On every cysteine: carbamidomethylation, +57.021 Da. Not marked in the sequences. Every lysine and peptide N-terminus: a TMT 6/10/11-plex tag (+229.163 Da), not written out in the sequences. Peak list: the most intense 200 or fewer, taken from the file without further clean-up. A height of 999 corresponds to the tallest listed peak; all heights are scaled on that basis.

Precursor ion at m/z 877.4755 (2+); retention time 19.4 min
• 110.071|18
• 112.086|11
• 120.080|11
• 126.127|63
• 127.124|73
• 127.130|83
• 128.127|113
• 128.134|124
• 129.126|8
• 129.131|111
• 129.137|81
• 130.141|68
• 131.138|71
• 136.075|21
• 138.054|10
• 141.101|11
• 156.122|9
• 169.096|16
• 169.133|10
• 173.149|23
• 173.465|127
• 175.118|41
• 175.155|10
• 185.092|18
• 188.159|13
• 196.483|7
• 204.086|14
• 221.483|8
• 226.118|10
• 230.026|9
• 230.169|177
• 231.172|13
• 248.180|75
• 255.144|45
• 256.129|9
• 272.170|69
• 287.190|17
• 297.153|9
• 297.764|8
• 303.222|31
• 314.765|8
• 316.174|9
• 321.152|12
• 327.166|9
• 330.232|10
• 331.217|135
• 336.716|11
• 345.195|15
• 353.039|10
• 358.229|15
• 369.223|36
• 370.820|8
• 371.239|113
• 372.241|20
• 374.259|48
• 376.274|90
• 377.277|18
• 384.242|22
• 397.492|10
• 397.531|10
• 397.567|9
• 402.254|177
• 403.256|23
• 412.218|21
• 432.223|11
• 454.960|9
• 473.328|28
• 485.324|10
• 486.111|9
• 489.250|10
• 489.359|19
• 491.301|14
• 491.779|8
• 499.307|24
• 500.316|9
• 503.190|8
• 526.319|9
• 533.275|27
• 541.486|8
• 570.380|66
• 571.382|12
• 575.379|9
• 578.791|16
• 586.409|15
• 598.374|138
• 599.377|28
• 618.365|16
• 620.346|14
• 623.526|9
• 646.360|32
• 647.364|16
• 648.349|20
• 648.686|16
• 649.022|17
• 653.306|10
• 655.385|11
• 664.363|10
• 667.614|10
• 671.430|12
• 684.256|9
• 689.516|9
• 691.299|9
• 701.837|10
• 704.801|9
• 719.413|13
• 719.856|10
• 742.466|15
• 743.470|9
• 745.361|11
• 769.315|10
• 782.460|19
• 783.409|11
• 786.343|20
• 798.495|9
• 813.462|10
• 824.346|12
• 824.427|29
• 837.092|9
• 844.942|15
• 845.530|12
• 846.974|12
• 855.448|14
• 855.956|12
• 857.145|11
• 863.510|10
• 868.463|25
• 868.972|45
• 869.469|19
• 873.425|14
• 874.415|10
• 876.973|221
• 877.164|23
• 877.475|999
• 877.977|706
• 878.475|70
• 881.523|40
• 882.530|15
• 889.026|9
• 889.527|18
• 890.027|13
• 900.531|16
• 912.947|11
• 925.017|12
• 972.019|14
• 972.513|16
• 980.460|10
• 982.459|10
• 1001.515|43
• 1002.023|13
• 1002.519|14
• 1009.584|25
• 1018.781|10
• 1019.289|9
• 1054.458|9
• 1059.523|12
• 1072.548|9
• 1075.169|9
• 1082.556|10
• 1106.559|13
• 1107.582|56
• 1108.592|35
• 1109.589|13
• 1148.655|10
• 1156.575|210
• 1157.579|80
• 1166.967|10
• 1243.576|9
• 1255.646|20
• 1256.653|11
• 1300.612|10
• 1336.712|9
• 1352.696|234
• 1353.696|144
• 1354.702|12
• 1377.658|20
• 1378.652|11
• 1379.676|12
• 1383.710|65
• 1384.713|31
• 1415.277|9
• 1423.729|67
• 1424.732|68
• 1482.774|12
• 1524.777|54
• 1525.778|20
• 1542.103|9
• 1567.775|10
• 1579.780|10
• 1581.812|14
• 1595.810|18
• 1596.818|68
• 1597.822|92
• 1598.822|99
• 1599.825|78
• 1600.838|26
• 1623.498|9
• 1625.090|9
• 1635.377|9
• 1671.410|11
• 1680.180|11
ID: TAPVPSVQMQDVPR (confidence 99%)
Formula: C73[13C]4H129N20[15N]O23S | Precursor mass error: -1.8 ppm | Explained intensity: 66% | Bonds covered: 11 of 13 | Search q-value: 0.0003 | Protein: histone deacetylase (CTHT_0055570, G0SC17) | Protein's organism: Chaetomium thermophilum | Order not fixed by the main ion series: M9-D11
Peak labels: imm(R-NH3) 112.086, tag reporter 126.127, tag reporter 127.124, tag reporter 127.130, tag reporter 128.127, tag reporter 128.134, tag reporter 129.126, tag reporter 129.131, tag reporter 129.137, tag reporter 130.141, tag reporter 131.138, int AP-CO 141.101, int AP 169.096, y1 175.118, int PS 185.092, cleaved tag 230.169, cleaved tag M+1 231.172, y2-NH3 255.144, y2 272.170, a1 303.222, b1 331.217, y3 371.239, y3 M+1 372.241, a2 374.259, b2-H2O 384.242, b2 402.254, b2 M+1 403.256, int PSVQ 412.218, b3 499.307, int QMQD 503.190, a4 570.380, a4 M+1 571.382, y10++ 578.791, b4 598.374, b4 M+1 599.377, y6 745.361, b6 782.460, b7-H2O 863.510, precursor-H2O++ 868.463, precursor-H2O++ M+1 868.972, precursor-H2O++ M+2 869.469, y7 873.425, precursor++ 877.475, precursor++ M+1 877.977, precursor++ M+2 878.475, b7 881.523, b7 M+1 882.530, b8 1009.584, y9 1059.523, y10 1156.575, y10 M+1 1157.579, y11 1255.646, y11 M+1 1256.653, y12 1352.696, y12 M+1 1353.696, y12 M+2 1354.702, b11 1383.710, b11 M+1 1384.713, y13 1423.729, y13 M+1 1424.732, b12 1482.774

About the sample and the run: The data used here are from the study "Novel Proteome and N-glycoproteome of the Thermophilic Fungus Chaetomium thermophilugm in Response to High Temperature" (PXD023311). Sample species: Thermochaetoides thermophila. The sample: strain: CGMCC 3.17990; material: mycelium; medium: CCM medium; time: 3 days growth; temperature: 30, 50 and 55 °C mixed in one TMT set; fraction: 6. The digesting enzyme was trypsin. Setup: Q Exactive Plus, HCD.